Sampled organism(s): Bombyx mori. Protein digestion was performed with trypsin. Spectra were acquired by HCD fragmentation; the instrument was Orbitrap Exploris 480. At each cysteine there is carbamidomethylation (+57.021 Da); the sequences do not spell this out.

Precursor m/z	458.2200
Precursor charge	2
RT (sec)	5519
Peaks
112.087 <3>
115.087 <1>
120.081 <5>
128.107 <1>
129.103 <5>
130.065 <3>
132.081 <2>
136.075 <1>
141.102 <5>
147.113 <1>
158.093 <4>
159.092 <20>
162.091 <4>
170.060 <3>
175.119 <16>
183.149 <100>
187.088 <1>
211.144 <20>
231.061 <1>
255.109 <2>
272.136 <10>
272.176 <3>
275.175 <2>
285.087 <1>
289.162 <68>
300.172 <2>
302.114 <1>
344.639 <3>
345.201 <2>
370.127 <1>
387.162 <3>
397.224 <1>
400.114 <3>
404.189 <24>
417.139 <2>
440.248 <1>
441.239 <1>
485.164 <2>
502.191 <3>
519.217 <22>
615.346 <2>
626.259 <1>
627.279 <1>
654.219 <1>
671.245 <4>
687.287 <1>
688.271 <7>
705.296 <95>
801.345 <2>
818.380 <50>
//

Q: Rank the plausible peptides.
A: PLWDDNR (confidence 99%)

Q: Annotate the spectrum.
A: R-NH3 immonium 112.087 | y1-NH3 158.093 | W immonium 159.092 | y1 175.119 | a2 183.149 | b2 211.144 | int. DD 231.061 | y2-NH3 272.136 | int. LW-CO 272.176 | y2 289.162 | int. LW 300.172 | int. WD 302.114 | y5-NH3^2 344.639 | y3-NH3 387.162 | b3 397.224 | y3 404.189 | int. WDD 417.139 | y4-NH3 502.191 | y4 519.217 | b5 627.279 | y5-H2O 687.287 | y5-NH3 688.271 | y5 705.296 | y6 818.380